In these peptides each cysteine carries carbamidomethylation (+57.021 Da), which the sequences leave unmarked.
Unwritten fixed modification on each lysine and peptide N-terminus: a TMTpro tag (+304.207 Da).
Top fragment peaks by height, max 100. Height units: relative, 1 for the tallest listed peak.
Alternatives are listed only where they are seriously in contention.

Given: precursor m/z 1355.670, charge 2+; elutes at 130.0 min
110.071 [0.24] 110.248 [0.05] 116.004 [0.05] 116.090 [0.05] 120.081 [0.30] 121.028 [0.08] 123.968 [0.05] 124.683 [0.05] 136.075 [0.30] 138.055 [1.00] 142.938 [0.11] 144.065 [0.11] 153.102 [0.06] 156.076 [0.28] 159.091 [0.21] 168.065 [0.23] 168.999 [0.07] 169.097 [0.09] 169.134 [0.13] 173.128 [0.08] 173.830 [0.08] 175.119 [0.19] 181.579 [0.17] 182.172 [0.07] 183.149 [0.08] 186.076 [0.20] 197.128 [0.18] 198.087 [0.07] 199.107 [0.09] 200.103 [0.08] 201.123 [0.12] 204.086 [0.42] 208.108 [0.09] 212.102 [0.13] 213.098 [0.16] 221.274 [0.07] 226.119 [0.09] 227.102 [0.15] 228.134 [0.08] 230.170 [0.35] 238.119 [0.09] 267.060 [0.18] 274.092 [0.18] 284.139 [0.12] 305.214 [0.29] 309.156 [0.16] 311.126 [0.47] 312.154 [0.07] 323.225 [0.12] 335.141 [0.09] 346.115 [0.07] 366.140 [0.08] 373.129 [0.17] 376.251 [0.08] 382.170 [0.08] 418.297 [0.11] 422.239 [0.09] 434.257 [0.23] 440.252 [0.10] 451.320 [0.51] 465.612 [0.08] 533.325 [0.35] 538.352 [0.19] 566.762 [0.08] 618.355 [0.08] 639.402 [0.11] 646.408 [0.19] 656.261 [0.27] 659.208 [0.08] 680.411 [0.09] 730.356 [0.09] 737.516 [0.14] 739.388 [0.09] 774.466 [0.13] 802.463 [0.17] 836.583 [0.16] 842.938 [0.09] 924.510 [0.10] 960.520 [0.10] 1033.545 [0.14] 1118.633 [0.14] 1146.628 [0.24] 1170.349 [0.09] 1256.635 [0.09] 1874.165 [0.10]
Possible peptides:
1. EVIQSDGLWLVEFYAPWCGH	near certain, 99%
Formula: C121[13C]7H181N27[15N]2O34S; Theoretical neutral mass: 2709.3222 Da; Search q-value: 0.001; Protein match: Protein disulfide-isomerase A6 (Pdia6, Q922R8); Observed mass: 2709.325 Da
Marked peaks: 156.076 y1, 213.098 y2, 373.129 y3, 656.261 y5, 434.257 b1, 533.325 b2, 646.408 b3, 774.466 b4, 1033.545 b7, 1146.628 b8, 1118.633 a8, 110.071 H immonium, 120.081 F immonium, 136.075 Y immonium, 159.091 W immonium, 305.214 cleaved tag

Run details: The sample originates from Mus musculus. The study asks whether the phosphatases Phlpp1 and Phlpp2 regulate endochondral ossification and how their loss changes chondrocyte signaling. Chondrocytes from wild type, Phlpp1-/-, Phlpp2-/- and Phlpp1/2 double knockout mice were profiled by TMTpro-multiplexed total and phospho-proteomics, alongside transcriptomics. Experimental condition: material: chondrocytes; extract: total protein (unenriched); fraction: 08. Proteins were cut into peptides with trypsin. Acquisition was done on Orbitrap Fusion Lumos.